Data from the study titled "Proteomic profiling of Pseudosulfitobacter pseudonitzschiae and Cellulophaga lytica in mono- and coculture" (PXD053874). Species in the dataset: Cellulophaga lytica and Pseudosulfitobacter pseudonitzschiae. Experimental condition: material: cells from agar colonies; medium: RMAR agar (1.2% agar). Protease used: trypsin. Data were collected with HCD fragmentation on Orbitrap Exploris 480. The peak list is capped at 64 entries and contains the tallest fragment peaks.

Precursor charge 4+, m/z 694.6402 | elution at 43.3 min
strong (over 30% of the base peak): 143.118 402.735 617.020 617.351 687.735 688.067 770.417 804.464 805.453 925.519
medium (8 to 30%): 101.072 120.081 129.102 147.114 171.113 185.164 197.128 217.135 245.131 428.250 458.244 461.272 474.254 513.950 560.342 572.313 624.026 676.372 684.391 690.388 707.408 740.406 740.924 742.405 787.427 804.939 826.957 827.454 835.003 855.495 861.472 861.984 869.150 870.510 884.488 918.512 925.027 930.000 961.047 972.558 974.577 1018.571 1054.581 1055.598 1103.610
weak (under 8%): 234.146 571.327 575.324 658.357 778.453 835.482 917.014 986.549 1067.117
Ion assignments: 147.114 = y1 +K; 234.146 = y2 +S; 461.272 = y4 +NL; 560.342 = y5 +V; 707.408 = y6 +F; 804.464 = y7 +P; 402.735 = y7²⁺; 974.577 = y9 +GI; 1103.610 = y10 +E; 740.406 = y13²⁺ +TFK; 804.939 = y14²⁺ +E; 861.472 = y15²⁺ +I; 925.519 = y16²⁺ +Q; 617.351 = y16³⁺; 1067.117 = y19²⁺ +VLA; 869.150 = y23³⁺; 171.113 = b2 +GI; 742.405 = b7; 855.495 = b8 +L; 428.250 = b8²⁺; 1054.581 = b10 +AQ; 930.000 = b17²⁺; 986.549 = b18²⁺ +I; 690.388 = b19³⁺ +P; 129.102 = y1-H2O; 787.427 = y7-NH3; 575.324 = b11-H2O²⁺; 143.118 = a2; 217.135 = int(PF-CO); 245.131 = int(PF); 458.244 = int(PFVN); 571.327 = int(PFVNL); 658.357 = int(PFVNLS); 101.072 = imm(Q); 120.081 = imm(F)
Candidates, best first:
1. GITNEKVLAQIETFKEGIPFVNLSK (confidence 0.99)
Modifications: none
Monoisotopic mass: 2774.5218 Da
Precursor error: +3.5 ppm
Intensity explained: 61%
Cleavages seen: 17 of 24
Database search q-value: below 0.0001
Source protein: DUF4301 domain-containing protein (Celly_1009, F0RE76)
Location: 15-39
Neutral mass: 2774.532 Da
Order not shown by the fragments: G1-I2, T3-K6, T13-K15, N22-L23